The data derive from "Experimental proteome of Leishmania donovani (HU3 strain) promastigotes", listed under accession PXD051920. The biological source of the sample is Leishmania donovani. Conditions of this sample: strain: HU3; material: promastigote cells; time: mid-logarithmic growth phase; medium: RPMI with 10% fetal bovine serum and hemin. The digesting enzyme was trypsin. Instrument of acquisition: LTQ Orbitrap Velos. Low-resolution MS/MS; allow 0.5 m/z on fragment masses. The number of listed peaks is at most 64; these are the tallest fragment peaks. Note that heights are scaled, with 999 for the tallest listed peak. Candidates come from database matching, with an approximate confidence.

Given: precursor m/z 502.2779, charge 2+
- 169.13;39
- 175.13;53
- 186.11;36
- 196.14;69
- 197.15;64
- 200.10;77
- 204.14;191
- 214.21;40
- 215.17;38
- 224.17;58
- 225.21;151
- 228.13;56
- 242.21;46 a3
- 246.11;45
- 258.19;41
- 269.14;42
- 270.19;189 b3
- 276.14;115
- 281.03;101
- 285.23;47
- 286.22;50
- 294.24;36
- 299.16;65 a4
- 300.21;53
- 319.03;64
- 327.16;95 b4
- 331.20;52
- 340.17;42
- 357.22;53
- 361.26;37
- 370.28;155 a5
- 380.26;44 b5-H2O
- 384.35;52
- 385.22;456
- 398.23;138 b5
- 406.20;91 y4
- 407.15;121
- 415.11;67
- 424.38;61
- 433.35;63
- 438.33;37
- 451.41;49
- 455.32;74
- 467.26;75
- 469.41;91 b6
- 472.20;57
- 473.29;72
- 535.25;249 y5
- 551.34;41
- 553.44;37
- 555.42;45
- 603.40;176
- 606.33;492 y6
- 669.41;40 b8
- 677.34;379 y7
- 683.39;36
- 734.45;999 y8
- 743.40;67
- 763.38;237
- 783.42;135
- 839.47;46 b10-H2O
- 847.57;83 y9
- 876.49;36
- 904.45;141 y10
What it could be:
#1 VGIGAAEATSK [99%]
Modified residues: none | Molecular formula: C42H74N12O16 | Calculated monoisotopic mass: 1002.5346 Da | Error: +6.6 ppm | Intensity explained: 48% | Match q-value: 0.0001 | Observed mass: 1002.541 Da | Order not shown by the fragments: T9-K11